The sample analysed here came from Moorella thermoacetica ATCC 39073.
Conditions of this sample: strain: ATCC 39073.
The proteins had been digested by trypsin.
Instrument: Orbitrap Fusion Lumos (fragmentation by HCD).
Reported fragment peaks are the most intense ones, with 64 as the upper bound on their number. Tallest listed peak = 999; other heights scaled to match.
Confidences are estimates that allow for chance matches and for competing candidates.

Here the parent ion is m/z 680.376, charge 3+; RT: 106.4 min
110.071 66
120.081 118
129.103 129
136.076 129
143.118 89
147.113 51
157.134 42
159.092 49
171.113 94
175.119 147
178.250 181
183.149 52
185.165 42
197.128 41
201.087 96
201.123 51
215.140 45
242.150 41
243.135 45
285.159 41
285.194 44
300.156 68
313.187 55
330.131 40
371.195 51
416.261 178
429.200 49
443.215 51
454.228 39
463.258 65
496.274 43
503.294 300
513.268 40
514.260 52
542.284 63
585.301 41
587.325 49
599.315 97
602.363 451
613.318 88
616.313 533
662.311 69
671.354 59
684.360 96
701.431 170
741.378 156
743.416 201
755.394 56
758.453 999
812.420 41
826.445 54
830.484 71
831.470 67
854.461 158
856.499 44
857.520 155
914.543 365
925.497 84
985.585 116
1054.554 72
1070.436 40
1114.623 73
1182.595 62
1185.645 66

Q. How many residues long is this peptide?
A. Its length is 22 residues.

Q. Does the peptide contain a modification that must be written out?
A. No.

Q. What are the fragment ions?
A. 175.119 y1, 416.261 y4, 503.294 y5, 602.363 y6, 701.431 y7, 758.453 y8, 857.520 y9, 914.543 y10, 985.585 y11, 1114.623 y12, 171.113 b2, 300.156 b3, 429.200 b4, 542.284 b5, 613.318 b6, 684.360 b7, 741.378 b8, 854.461 b9, 925.497 b10, 1182.595 b13, 143.118 a2, 201.087 internal AE, 215.140 internal EL-CO, 242.150 internal AGL, 243.135 internal EL, 313.187 internal LAAG, 330.131 internal AEE, 371.195 internal GLAE, 443.215 internal AEEL

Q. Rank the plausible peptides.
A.
1. VAEELAAGLAEAGVGVVSGLAR: very high

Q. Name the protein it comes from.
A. DNA protecting protein DprA (Moth_1025, Q2RJQ0), residues 129 to 150; number of other genes with the same peptide: 1.

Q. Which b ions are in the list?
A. b2, b3, b4, b5, b6, b7, b8, b9, b10 and b13.

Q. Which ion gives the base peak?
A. Peak at m/z 758.453, assigned y8: the last 8 residues (GVVSGLAR), charge 1+.